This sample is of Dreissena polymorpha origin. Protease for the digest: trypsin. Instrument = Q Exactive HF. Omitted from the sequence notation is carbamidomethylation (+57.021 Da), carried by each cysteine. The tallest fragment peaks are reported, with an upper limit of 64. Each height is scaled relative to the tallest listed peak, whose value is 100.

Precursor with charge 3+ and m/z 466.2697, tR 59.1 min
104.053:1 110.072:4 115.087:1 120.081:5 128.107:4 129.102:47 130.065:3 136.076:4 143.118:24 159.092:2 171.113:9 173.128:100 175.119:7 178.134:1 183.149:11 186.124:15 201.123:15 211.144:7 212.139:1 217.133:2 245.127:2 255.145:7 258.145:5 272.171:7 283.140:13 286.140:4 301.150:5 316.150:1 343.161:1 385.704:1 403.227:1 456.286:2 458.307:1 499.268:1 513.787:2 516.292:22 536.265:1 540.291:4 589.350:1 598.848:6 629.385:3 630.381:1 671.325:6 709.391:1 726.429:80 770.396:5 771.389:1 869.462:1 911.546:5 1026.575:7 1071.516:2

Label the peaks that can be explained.
y1 175.119 | y2 272.171 | y4 516.292 | y6 726.429 | y8 911.546 | y9 1026.575 | y9^2 513.787 | y11^2 598.848 | b2 201.123 | b3 258.145 | y2-NH3 255.145 | y4-NH3 499.268 | a2 173.128 | internal LG-CO 143.118 | internal LG 171.113 | internal GK 186.124 | internal PF-CO 217.133 | internal PF 245.127 | internal GID 286.140 | internal DGK 301.150 | internal GIDG 343.161 | Imm-F 120.081

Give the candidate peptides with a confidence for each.
SLGIDGKPLPFPR
Match confidence: 0.99
Looks chimeric with: IPLSDVVMHVER/3 at m/z 465.59, with b2 211.144 | y3 403.227 | y4 540.291 | y5 671.325 | y6 770.396 | y7 869.462